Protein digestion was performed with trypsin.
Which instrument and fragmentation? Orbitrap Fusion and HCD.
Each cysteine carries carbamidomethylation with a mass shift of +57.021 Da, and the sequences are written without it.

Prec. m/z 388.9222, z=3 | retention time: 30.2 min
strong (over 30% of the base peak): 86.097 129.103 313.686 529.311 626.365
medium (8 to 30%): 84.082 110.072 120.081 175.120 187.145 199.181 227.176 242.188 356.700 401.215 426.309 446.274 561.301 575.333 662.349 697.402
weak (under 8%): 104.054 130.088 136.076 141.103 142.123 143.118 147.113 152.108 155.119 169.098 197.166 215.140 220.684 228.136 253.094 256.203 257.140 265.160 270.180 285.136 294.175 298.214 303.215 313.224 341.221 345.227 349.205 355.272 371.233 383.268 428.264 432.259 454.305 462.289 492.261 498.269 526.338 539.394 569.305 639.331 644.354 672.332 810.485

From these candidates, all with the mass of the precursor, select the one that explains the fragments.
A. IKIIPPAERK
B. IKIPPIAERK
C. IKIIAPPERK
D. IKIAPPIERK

(C)
b and y ions matched to peaks: 11 for A, 9 for B, 16 for C and 10 for D.

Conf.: confident, 99%
Peak assignments:
84.08: immonium K-17
86.10: immonium L/I
129.10: y1-18
130.09: y1-17
141.10: AP-28 internal
147.11: y1
152.11: y2^2+
169.10: AP internal
199.18: II-28 internal
227.18: II internal
242.19: b2
265.16: y4^2+
298.21: IIA internal
303.22: y2
313.69: y5^2+
349.21: y6^2+
355.27: b3
426.31: KIIA internal
432.26: y3
462.29: y8^2+
526.34: y9^2+
529.31: y4
539.39: b5
626.37: y5
697.40: y6
810.49: y7